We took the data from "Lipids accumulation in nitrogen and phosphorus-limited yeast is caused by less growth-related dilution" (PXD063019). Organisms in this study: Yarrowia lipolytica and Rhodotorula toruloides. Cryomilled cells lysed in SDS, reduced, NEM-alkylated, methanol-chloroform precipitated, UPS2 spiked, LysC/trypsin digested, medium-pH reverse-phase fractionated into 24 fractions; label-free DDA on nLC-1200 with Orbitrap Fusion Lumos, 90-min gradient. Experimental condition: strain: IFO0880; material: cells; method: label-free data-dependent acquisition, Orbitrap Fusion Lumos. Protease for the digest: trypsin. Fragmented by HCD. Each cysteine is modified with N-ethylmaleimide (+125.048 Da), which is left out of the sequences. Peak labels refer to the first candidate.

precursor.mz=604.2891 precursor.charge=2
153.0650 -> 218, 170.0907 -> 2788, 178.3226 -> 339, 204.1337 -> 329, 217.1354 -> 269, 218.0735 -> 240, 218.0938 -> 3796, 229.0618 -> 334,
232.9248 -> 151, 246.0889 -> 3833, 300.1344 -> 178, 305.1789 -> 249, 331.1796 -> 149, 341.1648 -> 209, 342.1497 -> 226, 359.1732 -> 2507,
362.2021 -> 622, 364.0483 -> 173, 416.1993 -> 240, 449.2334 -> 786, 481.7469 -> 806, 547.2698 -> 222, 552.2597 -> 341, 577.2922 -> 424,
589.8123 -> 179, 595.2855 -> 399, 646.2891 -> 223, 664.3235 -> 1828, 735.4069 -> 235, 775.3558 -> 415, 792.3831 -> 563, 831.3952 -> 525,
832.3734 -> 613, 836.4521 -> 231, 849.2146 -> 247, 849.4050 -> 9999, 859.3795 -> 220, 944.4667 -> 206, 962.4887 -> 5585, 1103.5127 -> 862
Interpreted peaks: 204.1337 = y2, 305.1789 = y3, 362.2021 = y4, 449.2334 = y5, 577.2922 = y6, 664.3235 = y7, 792.3831 = y8, 849.4050 = y9, 962.4887 = y10, 481.7469 = y10++, 547.2698 = y11++, 246.0889 = b2, 359.1732 = b3, 416.1993 = b4, 775.3558 = y8-NH3, 831.3952 = y9-H2O, 832.3734 = y9-NH3, 229.0618 = b2-NH3, 341.1648 = b3-H2O, 342.1497 = b3-NH3, 218.0938 = a2, 331.1796 = a3, 595.2855 = precursor-H2O++
Call: NMIGQSQSGTGK (prob. 0.99)
Modified residues: none
Precursor error: -2.2 ppm
Matched intensity: 83%
Bond coverage: 10 of 11
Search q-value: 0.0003
Measured neutral mass: 1206.564 Da